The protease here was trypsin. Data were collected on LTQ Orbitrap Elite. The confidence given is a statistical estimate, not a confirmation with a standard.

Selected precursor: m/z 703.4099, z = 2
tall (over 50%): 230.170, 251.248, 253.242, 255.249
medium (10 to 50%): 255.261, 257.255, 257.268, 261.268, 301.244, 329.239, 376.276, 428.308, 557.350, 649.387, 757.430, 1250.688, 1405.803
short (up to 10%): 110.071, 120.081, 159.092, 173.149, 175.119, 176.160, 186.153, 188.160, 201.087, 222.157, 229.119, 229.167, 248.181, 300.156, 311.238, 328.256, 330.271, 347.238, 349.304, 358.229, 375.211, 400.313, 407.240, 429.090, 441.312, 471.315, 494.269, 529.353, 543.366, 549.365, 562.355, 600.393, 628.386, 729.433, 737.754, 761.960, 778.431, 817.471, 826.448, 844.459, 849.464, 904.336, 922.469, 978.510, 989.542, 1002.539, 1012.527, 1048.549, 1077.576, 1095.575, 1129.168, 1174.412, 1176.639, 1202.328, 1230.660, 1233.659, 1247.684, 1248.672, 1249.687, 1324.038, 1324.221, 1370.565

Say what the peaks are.
376.276 [y1]; 562.355 [y2]; 649.387 [y3]; 778.431 [y4]; 849.464 [y5]; 978.510 [y6]; 1077.576 [y7]; 329.239 [b1]; 428.308 [b2]; 557.350 [b3]; 628.386 [b4]; 757.430 [b5]; 844.459 [b6]; 826.448 [b6-H2O]; 1012.527 [b7-H2O]; 301.244 [a1]; 400.313 [a2]; 529.353 [a3]; 600.393 [a4]; 729.433 [a5]; 1405.803 [precursor]; 300.156 [internal-VEA]; 159.092 [immonium W]; 230.170 [intact tag]

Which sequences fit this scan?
{"[TMT6plex]-VVEAESWK[TMT6plex]": 0.99}

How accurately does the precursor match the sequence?
Error +2.4 ppm vs. calculated m/z 703.4082.

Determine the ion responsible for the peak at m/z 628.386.
m/z 628.386 is labelled b4, which refers to the first 4 residues (VVEA), charge 1+.

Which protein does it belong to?
threonine--tRNA ligase (A0A3Q2CWQ3), residues 92 to 99; it is shared, with other genes numbering 1.

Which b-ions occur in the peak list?
b1, b2, b3, b4, b5 and b6.